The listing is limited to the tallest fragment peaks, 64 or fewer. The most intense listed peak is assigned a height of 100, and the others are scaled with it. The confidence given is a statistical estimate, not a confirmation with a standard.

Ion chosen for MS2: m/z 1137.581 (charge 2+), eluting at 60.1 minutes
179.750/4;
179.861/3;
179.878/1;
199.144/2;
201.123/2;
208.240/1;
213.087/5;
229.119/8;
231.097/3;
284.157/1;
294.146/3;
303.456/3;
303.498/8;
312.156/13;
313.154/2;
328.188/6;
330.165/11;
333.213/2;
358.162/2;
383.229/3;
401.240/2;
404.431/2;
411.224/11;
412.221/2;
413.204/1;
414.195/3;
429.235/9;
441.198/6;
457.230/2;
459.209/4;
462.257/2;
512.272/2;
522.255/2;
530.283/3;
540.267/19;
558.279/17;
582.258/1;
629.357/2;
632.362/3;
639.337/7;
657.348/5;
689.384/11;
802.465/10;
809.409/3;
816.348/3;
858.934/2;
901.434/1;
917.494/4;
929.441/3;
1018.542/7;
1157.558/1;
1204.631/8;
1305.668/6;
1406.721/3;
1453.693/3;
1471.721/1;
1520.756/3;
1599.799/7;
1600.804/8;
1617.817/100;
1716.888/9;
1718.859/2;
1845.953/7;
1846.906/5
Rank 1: ETVVEVPNTTWTDIGGLESVK
P(correct): 99%
Modified residues: none; Chemical formula: C100H160N24O36; Calculated monoisotopic mass: 2273.1427 Da; Bonds covered: 16 of 20; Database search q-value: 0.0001; Measured neutral mass: 2273.147 Da
Peak assignments: 199.144 internal VV | 201.123 internal TV | 213.087 b2-H2O | 229.119 internal VE | 231.097 b2 | 312.156 b3-H2O | 328.188 internal VVE | 330.165 b3 | 333.213 y3 | 401.240 a4 | 411.224 b4-H2O | 412.221 internal VPNT | 414.195 internal PNTT | 429.235 b4 | 462.257 y4 | 530.283 a5 | 540.267 b5-H2O | 558.279 b5 | 632.362 y6 | 639.337 b6-H2O | 657.348 b6 | 689.384 y7 | 802.465 y8 | 809.409 y15²⁺ | 858.934 y16²⁺ | 917.494 y9 | 1018.542 y10 | 1204.631 y11 | 1305.668 y12 | 1406.721 y13 | 1520.756 y14 | 1599.799 y15-H2O | 1600.804 y15-NH3 | 1617.817 y15 | 1716.888 y16

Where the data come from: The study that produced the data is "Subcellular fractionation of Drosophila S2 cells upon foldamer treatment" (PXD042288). organism=Drosophila melanogaster. The sample: material: cultured cells; medium: Schneider's Drosophila medium; time: 48 h. Protease used: trypsin. Fragment spectra were generated by HCD and measured on Q Exactive HF.